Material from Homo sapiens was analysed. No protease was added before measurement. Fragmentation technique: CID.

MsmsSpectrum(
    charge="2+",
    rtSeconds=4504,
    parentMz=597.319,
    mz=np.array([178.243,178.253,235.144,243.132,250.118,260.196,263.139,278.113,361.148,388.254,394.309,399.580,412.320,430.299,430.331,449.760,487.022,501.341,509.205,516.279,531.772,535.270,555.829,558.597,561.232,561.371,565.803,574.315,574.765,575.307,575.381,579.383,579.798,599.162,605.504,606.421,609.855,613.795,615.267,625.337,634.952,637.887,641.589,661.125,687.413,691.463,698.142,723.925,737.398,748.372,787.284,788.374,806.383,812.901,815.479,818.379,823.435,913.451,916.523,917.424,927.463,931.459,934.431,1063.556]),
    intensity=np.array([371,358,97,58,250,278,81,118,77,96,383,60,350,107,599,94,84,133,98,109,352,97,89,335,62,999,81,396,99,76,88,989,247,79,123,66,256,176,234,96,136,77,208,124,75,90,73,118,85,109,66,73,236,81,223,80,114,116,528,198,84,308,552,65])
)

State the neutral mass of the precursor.
The expression (m/z − 1.00728) × 2 evaluates to 1192.623 Da.

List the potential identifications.
NYTQWLQKL [0.99]

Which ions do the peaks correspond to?
260.196 y2, 388.254 y3, 501.341 y4, 687.413 y5, 815.479 y6, 916.523 y7, 278.113 b2, 806.383 b6, 934.431 b7, 531.772 b8^2, 449.760 y7-H2O^2, 361.148 b3-H2O, 788.374 b6-H2O, 917.424 b7-NH3, 250.118 a2

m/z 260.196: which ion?
Peak at m/z 260.196, assigned y2: the last 2 residues (KL), charge 1+.

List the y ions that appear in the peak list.
y2, y3, y4, y5, y6 and y7.

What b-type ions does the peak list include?
b2, b6, b7 and b8.

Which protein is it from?
Angiopoietin-1 (ANGPT1, Q15389), residues 92 to 100.